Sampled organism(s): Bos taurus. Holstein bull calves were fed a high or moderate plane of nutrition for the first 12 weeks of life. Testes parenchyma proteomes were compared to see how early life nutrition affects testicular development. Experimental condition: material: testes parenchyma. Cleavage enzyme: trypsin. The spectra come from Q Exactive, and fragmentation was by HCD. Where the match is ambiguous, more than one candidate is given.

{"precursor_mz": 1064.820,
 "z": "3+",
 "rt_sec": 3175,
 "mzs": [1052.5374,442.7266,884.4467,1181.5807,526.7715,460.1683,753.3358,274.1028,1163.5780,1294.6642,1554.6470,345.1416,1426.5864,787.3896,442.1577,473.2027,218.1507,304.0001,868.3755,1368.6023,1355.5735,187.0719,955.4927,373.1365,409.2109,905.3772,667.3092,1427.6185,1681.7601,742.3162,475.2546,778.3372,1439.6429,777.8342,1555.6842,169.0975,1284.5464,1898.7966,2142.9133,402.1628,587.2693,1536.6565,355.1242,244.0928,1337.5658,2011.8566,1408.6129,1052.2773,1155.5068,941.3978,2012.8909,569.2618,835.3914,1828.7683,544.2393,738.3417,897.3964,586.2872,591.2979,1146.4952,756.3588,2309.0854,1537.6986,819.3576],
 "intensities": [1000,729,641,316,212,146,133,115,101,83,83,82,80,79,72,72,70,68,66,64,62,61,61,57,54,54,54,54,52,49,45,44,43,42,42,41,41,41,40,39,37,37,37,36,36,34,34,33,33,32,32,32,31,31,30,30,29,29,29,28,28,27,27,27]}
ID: GEGESPPVN[Deamidated]GTEEAAGATGDAIEPAPPSQGAEAK (confident, 98%)
PTMs: deamidation on N9; Theoretical neutral mass: 3191.4378 Da; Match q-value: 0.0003; Protein: MARCKS-related protein (MARCKSL1, Q0VBZ9); Residues: 44-77; Organism: Bos taurus; Neutral mass: 3191.438 Da; Order taken from the database: G1-E2, P6-V8, G10-E13, G16-A17, T18-A21, P27-Q29, G30-E32, A33-K34
Marked peaks: y_2 = 218.15; y_5 = 475.25; y_8 = 787.39; y_9 = 884.45; y_9++ = 442.73; y_10 = 955.49; y_11 = 1052.54; y_11++ = 526.77; y_12 = 1181.58; y_12++ = 591.30; y_13 = 1294.66; b_2 = 187.07; b_3 = 244.09; b_4 = 373.14; b_5 = 460.17; b_8 = 753.34; b_9 = 868.38; b_13 = 1284.55; b_14 = 1355.57; b_15 = 1426.59; b_17 = 1554.65; b_21 = 1898.80; b_22 = 2011.86; y_6-NH3 = 586.29; y_12-H2O = 1163.58; b_4-H2O = 355.12; b_5-H2O = 442.16; b_14-H2O = 1337.57; b_15-H2O = 1408.61; b_17-H2O = 1536.66; a_4 = 345.14; int(PA) = 169.10; int(GES) = 274.10; int(PPVN[Deamidated]) = 409.21